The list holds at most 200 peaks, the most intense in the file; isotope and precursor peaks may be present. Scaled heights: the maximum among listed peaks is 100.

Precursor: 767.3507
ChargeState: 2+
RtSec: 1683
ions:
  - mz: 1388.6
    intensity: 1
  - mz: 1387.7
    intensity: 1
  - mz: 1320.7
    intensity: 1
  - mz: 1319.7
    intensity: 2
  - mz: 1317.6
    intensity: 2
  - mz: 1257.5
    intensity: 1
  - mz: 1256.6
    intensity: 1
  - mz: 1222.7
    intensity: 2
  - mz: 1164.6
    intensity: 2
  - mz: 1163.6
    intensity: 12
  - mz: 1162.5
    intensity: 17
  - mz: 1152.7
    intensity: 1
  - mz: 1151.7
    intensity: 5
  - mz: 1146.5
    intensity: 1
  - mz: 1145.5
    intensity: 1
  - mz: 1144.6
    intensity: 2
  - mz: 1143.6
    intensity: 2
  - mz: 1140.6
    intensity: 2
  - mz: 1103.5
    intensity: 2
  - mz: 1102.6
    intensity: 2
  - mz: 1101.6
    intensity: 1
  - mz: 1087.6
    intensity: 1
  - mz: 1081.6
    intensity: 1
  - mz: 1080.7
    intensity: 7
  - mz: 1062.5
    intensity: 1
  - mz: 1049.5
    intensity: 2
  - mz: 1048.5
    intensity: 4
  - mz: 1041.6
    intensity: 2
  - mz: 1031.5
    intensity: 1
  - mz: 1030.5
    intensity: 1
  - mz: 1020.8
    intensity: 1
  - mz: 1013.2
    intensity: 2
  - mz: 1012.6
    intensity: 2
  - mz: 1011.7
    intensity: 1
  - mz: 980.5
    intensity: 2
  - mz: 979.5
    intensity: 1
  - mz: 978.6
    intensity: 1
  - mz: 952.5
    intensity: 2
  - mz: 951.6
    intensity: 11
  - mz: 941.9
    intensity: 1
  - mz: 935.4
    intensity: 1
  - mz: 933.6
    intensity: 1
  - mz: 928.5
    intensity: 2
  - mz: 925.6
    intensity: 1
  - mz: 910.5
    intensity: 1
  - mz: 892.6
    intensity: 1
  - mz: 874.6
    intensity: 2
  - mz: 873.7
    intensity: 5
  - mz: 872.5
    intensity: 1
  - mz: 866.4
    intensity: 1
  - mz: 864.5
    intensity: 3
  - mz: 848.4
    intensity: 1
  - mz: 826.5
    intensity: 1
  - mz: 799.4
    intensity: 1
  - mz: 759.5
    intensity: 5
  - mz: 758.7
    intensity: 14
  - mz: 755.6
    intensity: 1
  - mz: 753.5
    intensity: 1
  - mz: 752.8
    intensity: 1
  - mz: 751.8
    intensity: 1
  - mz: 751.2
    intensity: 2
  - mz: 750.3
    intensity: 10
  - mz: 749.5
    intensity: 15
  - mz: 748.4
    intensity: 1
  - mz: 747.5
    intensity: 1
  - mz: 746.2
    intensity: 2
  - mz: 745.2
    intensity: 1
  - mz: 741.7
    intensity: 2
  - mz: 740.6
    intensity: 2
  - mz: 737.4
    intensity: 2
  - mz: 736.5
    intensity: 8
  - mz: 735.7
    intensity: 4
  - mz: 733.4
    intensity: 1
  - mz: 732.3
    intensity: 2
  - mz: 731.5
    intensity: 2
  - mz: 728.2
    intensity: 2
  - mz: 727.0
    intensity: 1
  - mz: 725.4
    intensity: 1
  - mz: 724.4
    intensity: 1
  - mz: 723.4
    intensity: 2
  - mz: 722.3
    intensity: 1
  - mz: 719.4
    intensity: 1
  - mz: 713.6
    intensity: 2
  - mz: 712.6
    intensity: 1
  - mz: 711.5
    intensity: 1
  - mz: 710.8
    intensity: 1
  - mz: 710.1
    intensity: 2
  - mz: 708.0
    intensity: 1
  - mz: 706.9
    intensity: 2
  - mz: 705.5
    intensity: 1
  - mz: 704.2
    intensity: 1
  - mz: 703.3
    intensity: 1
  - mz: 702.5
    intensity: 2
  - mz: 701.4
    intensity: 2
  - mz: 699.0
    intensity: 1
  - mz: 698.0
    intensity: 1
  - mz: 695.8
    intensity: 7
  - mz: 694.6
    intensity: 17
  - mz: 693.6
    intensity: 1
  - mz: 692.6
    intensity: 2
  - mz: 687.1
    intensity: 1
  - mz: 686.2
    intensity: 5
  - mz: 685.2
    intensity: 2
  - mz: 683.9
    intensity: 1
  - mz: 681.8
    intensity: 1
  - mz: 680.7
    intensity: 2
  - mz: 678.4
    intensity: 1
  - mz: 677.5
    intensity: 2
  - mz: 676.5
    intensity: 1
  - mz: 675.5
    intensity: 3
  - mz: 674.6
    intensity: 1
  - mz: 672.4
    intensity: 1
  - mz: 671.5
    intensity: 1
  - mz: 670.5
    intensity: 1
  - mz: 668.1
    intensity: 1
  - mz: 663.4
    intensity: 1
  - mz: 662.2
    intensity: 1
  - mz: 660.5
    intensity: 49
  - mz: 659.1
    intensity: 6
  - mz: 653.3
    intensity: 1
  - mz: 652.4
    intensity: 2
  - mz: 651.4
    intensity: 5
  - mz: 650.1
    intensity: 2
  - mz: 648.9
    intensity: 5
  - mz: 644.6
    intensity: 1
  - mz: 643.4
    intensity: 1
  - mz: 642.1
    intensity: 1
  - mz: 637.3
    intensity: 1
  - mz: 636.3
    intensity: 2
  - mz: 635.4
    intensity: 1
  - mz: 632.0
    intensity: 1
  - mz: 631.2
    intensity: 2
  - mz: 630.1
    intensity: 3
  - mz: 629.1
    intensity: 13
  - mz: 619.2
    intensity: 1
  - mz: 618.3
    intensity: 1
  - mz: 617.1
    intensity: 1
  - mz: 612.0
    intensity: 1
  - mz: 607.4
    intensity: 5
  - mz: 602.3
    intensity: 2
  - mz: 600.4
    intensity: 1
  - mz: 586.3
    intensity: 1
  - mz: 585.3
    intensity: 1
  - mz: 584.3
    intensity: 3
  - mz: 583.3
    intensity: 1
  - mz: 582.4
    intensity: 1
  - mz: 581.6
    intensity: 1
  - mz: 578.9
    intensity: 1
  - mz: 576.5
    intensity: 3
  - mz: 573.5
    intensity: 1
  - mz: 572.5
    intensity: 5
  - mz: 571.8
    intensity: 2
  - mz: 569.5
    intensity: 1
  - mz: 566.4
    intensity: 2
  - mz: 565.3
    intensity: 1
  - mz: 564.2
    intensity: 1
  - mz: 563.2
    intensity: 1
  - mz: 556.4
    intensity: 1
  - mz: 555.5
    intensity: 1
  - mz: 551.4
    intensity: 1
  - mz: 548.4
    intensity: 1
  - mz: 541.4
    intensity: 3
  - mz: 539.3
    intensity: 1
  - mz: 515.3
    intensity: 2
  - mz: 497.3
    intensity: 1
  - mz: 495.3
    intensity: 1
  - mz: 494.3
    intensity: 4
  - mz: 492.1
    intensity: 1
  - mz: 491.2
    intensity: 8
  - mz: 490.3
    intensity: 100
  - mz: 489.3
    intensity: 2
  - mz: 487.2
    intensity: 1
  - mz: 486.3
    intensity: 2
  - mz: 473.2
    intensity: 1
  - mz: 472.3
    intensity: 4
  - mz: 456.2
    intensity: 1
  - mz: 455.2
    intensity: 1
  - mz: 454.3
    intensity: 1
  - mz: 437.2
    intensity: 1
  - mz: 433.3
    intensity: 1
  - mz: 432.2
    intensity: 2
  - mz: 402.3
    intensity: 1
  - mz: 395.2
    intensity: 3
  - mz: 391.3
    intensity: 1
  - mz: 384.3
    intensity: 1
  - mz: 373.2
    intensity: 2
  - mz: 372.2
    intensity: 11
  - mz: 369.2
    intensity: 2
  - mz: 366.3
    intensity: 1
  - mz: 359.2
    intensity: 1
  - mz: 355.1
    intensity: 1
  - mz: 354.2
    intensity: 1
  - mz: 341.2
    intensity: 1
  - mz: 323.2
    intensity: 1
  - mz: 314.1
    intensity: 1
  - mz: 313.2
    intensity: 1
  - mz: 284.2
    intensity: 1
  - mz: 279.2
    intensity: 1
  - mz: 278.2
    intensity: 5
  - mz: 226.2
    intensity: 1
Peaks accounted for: 372.2 -> y4+ | 486.3 -> y5+ +N | 1048.5 -> b9+ | 1162.5 -> b10+ +N | 694.6 -> b13++ +PGA | 373.2 -> y4+ isotope | 487.2 -> y5+ isotope | 1163.6 -> b10+ isotope
Peptide: DHTLDHESLNPGAQ (99%)
Modifications: none; Error: +0.8 ppm; Bond coverage: 3 of 13; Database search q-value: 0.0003; Protein: Hexokinase-3 (HK3, P52790); Location: 291-304; Precursor neutral mass: 1532.687 Da; Cleavage: one end was not made by the enzyme; Stretches of unproven order: D1-L9, P11-A13

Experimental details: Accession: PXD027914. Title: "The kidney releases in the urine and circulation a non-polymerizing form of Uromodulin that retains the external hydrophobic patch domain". Species: Homo sapiens. Sample details: method: Orbitrap Fusion Lumos, chymotrypsin digest, CID. Proteins were digested with chymotrypsin. Acquired with CID fragmentation. The fragment scans are low resolution (about ±0.5 m/z).